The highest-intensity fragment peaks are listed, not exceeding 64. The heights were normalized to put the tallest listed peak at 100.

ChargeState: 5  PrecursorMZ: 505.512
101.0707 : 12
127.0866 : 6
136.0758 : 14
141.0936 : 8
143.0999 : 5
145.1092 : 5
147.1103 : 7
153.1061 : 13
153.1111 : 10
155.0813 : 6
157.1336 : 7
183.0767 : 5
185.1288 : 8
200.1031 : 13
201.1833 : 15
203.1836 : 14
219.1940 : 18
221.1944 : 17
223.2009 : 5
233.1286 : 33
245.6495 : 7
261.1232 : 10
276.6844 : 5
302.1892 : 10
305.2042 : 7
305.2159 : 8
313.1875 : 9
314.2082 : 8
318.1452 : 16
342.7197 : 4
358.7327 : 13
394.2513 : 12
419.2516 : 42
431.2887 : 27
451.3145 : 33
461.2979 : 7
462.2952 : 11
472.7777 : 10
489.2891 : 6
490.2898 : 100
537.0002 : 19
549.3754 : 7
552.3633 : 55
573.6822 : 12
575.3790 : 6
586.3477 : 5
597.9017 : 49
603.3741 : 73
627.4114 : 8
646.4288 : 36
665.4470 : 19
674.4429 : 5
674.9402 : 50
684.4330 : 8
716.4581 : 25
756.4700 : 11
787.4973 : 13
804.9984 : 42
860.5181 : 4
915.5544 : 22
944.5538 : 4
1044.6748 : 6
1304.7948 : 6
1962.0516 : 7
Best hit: [+304.2054]-NAIIAQPYGPPK[+304.2054]ITK[+304.2054]
Estimated confidence: near certain, 99%
Could also be: none in contention
Formula: C96[13C]21H195N28[15N]3O29
Calculated mass: 2522.5353 Da
Bonds covered: 14 of 14
Precursor neutral mass: 2522.524 Da
Residues whose order the peaks leave open: none
Labelled peaks: 101.0707: imm. Q, 127.0866: int. GP-CO, 136.0758: imm. Y, 155.0813: int. GP, 157.1336: int. AI-CO, 185.1288: int. AI, 200.1031: int. AQ, 233.1286: int. PY-CO, 261.1232: int. PY, 276.6844: y2++, 305.2159: tag ion, 313.1875: int. IAQ, 318.1452: int. PYG, 419.2516: b1, 431.2887: y6+++, 451.3145: y1, 462.2952: a2, 490.2898: b2, 537.0002: y9+++, 549.3754: y4++, 552.3633: y2, 575.3790: a3, 586.3477: b3-NH3, 597.9017: y5++, 603.3741: b3, 627.4114: int. PPK[+304.2054], 646.4288: y6++, 665.4470: y3, 674.9402: y7++, 684.4330: int. GPPK[+304.2054], 716.4581: b4, 756.4700: y8++, 787.4973: b5, 804.9984: y9++, 860.5181: y10-NH3++, 915.5544: b6, 944.5538: int. PYGPPK[+304.2054]

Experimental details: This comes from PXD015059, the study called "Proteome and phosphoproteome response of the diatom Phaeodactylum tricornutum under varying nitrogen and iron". The origin of the sample is Phaeodactylum tricornutum. Trypsin digestion, iTRAQ 8-plex labelling, fractionation, IMAC phosphopeptide enrichment for phospho runs, LC-MS/MS on LTQ Orbitrap Velos or Velos Pro. The experiment used LTQ Orbitrap Velos as its mass spectrometer.